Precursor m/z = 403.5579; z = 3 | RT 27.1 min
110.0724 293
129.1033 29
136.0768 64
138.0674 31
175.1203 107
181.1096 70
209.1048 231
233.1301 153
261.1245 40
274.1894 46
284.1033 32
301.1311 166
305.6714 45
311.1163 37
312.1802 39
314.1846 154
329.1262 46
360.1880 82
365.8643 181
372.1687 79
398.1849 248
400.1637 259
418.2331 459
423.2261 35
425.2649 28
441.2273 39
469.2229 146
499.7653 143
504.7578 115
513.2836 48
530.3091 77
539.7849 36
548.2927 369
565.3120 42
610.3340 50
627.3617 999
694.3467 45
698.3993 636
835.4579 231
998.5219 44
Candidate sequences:
#1 IPYHAPQQVR 99%
Chemical formula: C55H85N17O14; Calculated mass: 1207.6462 Da; Precursor mass error: +4.7 ppm; Matched intensity: 85%; Species: Homo sapiens; Neutral mass: 1207.652 Da; Residues whose order the peaks leave open: none
Fragment matches:
175.1203 → y1 +R
274.1894 → y2 +V
530.3091 → y4 +QQ
627.3617 → y5 +P
314.1846 → y5++
698.3993 → y6 +A
835.4579 → y7 +H
418.2331 → y7++
998.5219 → y8 +Y
499.7653 → y8++
548.2927 → y9++ +P
365.8643 → y9+++
513.2836 → y4-NH3
610.3340 → y5-NH3
305.6714 → y5-NH3++
181.1096 → internal HA-CO
209.1048 → internal HA
233.1301 → internal PY-CO
261.1245 → internal PY
301.1311 → internal YH
372.1687 → internal YHA
398.1849 → internal PYH
469.2229 → internal PYHA
110.0724 → imm H
136.0768 → imm Y

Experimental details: The sample was prepared from Homo sapiens. MS/MS fragmentation: HCD.